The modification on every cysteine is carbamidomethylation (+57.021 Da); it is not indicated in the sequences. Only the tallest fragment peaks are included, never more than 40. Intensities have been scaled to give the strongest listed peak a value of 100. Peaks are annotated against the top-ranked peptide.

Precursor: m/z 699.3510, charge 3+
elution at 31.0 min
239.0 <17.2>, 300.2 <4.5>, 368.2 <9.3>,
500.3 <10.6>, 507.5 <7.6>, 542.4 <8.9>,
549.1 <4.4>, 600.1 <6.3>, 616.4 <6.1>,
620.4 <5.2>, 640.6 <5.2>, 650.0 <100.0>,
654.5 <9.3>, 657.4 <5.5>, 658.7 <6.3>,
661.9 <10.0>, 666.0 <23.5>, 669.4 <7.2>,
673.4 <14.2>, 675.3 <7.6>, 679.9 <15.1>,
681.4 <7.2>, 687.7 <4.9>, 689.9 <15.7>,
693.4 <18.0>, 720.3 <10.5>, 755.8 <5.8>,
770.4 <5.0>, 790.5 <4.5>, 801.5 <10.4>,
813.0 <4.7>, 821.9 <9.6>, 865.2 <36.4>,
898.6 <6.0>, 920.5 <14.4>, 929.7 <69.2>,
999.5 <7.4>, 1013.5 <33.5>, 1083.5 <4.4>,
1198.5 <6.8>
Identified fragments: b2 at 239.0, b3 at 368.2, y10(2+) at 507.5, b10(2+) or b5 at 542.4, y12(2+) at 600.1, y6 at 616.4, b6 at 657.4, y19(3+) at 666.0, y7 at 673.4, precursor-H2O(3+) at 693.4, y14(2+) at 720.3, b7 at 770.4, y8 at 801.5, y16(2+) at 821.9, y17(2+) at 865.2, y18-H2O(2+) at 920.5, y18(2+) at 929.7, y10 at 1013.5, b10 at 1083.5, y12 at 1198.5
Proposed peptide: THESSDIKGKPDQGPSSVAR
Posterior probability: 0.99
Mods: none
Elemental formula: C86H142N28O33
Theoretical neutral mass: 2095.0294 Da
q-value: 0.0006
Organism: Pogona vitticeps
Precursor neutral mass: 2095.031 Da
Residues the ladder does not order: S5-D6, G9-K10, P11-D12, P15-R20

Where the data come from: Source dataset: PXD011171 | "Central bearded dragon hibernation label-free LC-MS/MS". The sample was taken from Pogona vitticeps. The protease here was trypsin. Acquisition was done on Orbitrap Fusion Lumos. The fragment scans are low resolution (about ±0.5 m/z).